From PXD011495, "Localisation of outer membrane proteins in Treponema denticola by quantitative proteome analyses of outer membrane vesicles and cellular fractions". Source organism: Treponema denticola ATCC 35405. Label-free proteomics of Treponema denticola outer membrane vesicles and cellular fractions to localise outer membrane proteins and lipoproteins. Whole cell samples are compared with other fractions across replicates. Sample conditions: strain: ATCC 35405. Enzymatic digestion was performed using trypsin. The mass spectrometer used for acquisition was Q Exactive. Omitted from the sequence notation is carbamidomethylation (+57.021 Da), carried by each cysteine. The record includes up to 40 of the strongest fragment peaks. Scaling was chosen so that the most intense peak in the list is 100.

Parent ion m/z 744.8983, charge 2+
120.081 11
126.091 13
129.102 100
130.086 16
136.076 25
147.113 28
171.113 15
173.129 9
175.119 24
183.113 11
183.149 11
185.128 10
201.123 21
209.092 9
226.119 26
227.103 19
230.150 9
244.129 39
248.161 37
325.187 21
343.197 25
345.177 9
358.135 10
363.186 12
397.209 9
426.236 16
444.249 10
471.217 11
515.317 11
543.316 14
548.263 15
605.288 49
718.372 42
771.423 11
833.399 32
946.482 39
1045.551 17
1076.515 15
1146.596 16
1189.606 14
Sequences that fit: {"KDVTVIDIGGQDTK": "firm, 98%"}
Calculated mass: 1487.7831 Da
Precursor mass error: -0.7 ppm
Intensity explained: 82%
Backbone bonds with an ion: 11 of 13
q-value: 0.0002
From protein: (R)-hydroxyglutaryl-CoA dehydratase activator (hgdC, Q73QQ6)
Protein positions: 92-105
Observed mass: 1487.782 Da
Residues the ladder does not order: K1-D2, G10-Q11
Marked peaks:
120.081 11 unknown
126.091 13 unknown
129.102 100 y1-H2O
130.086 16 y1-NH3
136.076 25 unknown
147.113 28 y1
171.113 15 int. IG
173.129 9 int. VT-CO
175.119 24 unknown
183.113 11 int. VT-H2O
183.149 11 unknown
185.128 10 unknown
201.123 21 int. VT
209.092 9 unknown
226.119 26 b2-H2O
227.103 19 b2-NH3
230.150 9 y2-H2O
244.129 39 b2
248.161 37 y2
325.187 21 b3-H2O
343.197 25 b3
345.177 9 y3-H2O
358.135 10 int. GGQD
363.186 12 y3
397.209 9 unknown
426.236 16 b4-H2O
444.249 10 b4
471.217 11 unknown
515.317 11 a5
543.316 14 b5
548.263 15 y5
605.288 49 y6
718.372 42 y7
771.423 11 b7
833.399 32 y8
946.482 39 y9
1045.551 17 y10
1076.515 15 unknown
1146.596 16 y11
1189.606 14 unknown